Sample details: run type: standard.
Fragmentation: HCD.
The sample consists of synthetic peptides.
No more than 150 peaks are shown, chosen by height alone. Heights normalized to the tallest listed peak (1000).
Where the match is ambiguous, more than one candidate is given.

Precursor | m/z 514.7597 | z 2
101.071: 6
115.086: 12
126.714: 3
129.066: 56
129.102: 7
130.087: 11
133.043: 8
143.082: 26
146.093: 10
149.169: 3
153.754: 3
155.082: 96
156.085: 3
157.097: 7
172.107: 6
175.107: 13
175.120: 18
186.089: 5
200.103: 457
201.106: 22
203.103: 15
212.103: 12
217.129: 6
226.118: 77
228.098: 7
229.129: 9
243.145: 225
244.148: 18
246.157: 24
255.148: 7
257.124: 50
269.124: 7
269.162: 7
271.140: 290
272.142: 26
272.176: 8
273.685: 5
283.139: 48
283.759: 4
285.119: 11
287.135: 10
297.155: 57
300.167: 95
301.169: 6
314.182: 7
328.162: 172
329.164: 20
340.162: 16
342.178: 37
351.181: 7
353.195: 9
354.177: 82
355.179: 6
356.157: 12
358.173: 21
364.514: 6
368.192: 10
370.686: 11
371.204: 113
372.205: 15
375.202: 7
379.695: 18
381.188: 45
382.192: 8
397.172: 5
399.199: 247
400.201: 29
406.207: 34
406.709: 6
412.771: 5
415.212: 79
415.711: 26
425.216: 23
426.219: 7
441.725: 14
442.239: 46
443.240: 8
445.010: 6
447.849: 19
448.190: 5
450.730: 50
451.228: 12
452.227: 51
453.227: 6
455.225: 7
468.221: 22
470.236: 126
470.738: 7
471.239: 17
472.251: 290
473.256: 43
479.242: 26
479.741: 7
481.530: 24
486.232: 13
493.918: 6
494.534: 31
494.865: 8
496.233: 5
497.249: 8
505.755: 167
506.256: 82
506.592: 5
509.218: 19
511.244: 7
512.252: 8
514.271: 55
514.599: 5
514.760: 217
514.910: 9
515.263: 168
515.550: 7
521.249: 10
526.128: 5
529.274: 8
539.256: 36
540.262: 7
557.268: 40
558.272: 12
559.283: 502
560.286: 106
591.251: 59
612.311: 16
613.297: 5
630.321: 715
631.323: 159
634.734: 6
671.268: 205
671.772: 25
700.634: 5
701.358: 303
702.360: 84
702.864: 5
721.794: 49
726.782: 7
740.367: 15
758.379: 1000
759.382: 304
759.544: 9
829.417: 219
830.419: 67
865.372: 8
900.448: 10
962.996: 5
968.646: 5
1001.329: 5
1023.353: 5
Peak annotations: y1 +R at 175.120 | y2 +A at 246.157 | y3 +E at 375.202 | y4 +P at 472.251 | y5 +S at 559.283 | y6 +A at 630.321 | y7 +A at 701.358 | y7^2 at 351.181 | y8 +G at 758.379 | y8^2 at 379.695 | y9 +A at 829.417 | y9^2 at 415.212 | y10 +A at 900.448 | y10^2 at 450.730 | y11^2 +G at 479.242 | b2 +AG at 129.066 | b3 +A at 200.103 | b4 +A at 271.140 | b5 +G at 328.162 | b6 +A at 399.199 | b7 +A at 470.236 | b8 +S at 557.268 | y2-NH3 at 229.129 | y3-NH3 at 358.173 | y4-NH3 at 455.225 | y6-H2O at 612.311 | y6-NH3 at 613.297 | y7-H2O^2 at 342.178 | y8-H2O at 740.367 | y8-H2O^2 at 370.686 | y9-H2O^2 at 406.207 | y10-H2O^2 at 441.725 | b6-H2O at 381.188 | b7-H2O at 452.227 | b8-H2O at 539.256 | a2 at 101.071 | a3 at 172.107 | a4 at 243.145 | a5 at 300.167 | a6 at 371.204 | a7 at 442.239 | a8 at 529.274 | prec-H2O^2 at 505.755 | prec^2 at 514.760 | internal AA-CO at 115.086 | internal AA at 143.082 | internal GAAG at 257.124 | internal GAAS at 287.135 | b3 iso1 at 201.106 | a4 iso1 at 244.148 | b4 iso1 at 272.142 | a5 iso1 at 301.169 | b5 iso1 at 329.164 | a6 iso1 at 372.205 | b6-H2O iso1 at 382.192 | b6 iso1 at 400.201 | y9-H2O^2 iso1 at 406.709 | y9^2 iso1 at 415.711 | a7 iso1 at 443.240 | y10^2 iso1 at 451.228 | b7-H2O iso1 at 453.227 | b7 iso1 at 471.239 | y4 iso1 at 473.256 | y11^2 iso1 at 479.741 | prec-H2O^2 iso1 at 506.256 | prec^2 iso1 at 515.263 | b8-H2O iso1 at 540.262 | b8 iso1 at 558.272 | y5 iso1 at 560.286 | y6 iso1 at 631.323 | y7 iso1 at 702.360 | y8 iso1 at 759.382 | y9 iso1 at 830.419
Ranked matches:
- AGAAGAASPEAR [99%]
Modified residues: none; Molecular formula: C41H69N15O16; Precursor error: +0.2 ppm; Matched intensity: 85%